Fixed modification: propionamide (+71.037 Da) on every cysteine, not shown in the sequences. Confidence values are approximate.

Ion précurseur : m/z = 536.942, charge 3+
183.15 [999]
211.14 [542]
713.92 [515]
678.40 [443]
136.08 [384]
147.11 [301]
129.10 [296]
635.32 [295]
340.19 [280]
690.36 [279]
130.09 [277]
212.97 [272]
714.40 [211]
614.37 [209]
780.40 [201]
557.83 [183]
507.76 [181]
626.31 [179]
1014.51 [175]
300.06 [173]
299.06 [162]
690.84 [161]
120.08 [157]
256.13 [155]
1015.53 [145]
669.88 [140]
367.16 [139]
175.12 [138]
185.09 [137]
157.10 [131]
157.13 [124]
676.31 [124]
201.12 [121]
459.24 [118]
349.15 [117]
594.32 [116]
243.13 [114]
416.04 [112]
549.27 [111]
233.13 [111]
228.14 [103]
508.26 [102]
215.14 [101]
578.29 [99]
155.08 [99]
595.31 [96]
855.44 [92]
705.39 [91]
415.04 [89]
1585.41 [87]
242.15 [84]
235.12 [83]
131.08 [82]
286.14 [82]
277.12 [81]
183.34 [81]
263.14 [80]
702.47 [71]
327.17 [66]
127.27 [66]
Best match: PLEPGTPHWANYVK
How sure: 0.99
Other possibilities: n/a
Elemental formula: C76H109N19O20
Matched intensity: 53%
Backbone bonds with an ion: 7 of 13
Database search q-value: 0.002
Measured neutral mass: 1607.804 Da
Residues the ladder does not order: P1-L2, P4-T6, A10-V13
Marked peaks: 147.11: y1, 594.32: y5, 780.40: y6, 459.24: y7²⁺, 1014.51: y8, 507.76: y8²⁺, 635.32: y11²⁺, 211.14: b2, 340.19: b3, 595.31: b6, 508.26: b9²⁺, 129.10: y1-H2O, 130.09: y1-NH3, 549.27: y9-H2O²⁺, 578.29: y10-NH3²⁺, 626.31: y11-H2O²⁺, 690.84: y12-H2O²⁺, 183.15: a2, 155.08: internal-PG, 215.14: internal-LE-CO, 235.12: internal-PH, 243.13: internal-LE, 256.13: internal-PGT, 263.14: internal-YV, 349.15: internal-ANY, 136.08: immonium Y

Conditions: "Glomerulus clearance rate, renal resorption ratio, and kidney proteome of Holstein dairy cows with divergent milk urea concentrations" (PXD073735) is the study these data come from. Sampled organism(s): Bos taurus. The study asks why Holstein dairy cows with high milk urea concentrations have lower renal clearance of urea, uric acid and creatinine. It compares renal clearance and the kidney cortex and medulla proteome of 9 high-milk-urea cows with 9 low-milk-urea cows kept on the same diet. Recorded for this sample: strain: German Holstein; material: kidney cortex and medulla; medium: total mixed ration, 15% crude protein. The sample was digested using trypsin. Tandem mass spectra were obtained on Q Exactive HF.